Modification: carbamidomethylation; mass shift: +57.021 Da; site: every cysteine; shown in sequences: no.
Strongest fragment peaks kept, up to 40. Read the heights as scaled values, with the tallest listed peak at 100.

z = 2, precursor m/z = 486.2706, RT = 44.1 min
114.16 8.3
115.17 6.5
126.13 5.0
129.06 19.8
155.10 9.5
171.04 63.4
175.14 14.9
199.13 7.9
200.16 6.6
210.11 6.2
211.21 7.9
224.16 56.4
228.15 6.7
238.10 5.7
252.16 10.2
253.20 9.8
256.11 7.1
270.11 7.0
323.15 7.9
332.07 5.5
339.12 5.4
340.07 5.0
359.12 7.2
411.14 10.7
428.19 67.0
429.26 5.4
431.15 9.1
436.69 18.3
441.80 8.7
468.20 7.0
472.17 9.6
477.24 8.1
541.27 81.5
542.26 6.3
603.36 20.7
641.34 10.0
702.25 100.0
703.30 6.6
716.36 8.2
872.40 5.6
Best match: (+26)-AGTIMISPR
Match confidence: speculative, 30%
Peak annotations: 155.10 [b2] | 175.14 [y1] | 228.15 [a3] | 238.10 [b3-H2O] | 256.11 [b3] | 359.12 [y3] | 472.17 [y4 or a5] | 477.24 [parent-H2O^2] | 603.36 [y5] | 716.36 [y6]

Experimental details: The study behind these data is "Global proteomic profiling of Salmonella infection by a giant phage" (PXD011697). This one is from Salmonella phage SPN3US. Digestion: trypsin. Data acquired on Orbitrap Fusion Lumos. Fragments were measured at unit resolution, so match them within 0.5 m/z.